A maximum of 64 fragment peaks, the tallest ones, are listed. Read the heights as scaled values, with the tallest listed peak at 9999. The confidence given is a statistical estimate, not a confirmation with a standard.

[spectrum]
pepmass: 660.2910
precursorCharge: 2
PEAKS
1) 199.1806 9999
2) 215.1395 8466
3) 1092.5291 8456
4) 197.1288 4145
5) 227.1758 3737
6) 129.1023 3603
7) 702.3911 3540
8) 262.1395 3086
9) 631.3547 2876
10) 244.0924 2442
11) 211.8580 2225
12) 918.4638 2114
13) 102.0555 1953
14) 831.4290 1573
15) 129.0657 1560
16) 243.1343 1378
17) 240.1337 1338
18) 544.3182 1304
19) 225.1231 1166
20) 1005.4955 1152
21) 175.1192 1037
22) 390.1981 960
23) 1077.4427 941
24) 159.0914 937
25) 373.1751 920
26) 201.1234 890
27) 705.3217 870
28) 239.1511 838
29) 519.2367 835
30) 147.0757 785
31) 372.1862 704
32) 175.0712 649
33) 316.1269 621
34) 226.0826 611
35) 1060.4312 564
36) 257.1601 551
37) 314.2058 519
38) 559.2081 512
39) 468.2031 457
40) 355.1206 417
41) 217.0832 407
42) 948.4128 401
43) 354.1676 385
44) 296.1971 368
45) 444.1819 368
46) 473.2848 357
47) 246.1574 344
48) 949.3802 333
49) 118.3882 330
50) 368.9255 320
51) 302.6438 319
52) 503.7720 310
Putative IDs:
1. EIENEWEQKD | 99%
Molecular formula: C56H82N14O23; Theoretical neutral mass: 1318.5677 Da; Mass error: -0.2 ppm; Intensity explained: 28%; Bond coverage: 6 of 9; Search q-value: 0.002; Protein's organism: Bacillus subtilis; Precursor neutral mass: 1318.567 Da; Stretches of unproven order: E1-I2, N4-E5, K9-D10
Fragment matches: 102.0555 = a1+, 159.0914 = W immonium, 215.1395 = a2+, 225.1231 = b2-H2O+, 243.1343 = b2+, 262.1395 = y2+, 354.1676 = b3-H2O+, 372.1862 = y3-H2O+, 373.1751 = y3-NH3+, 390.1981 = y3+, 468.2031 = b4-H2O+, 519.2367 = y4+, 705.3217 = y5+, 948.4128 = y7+, 1060.4312 = y8-NH3+, 1077.4427 = y8+

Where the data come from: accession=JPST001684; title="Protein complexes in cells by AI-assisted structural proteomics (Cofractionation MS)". Derived from Bacillus subtilis subsp. subtilis str. 168. The sample: strain: 168. Digestion was done with trypsin. Mass spectrometer used: Q Exactive.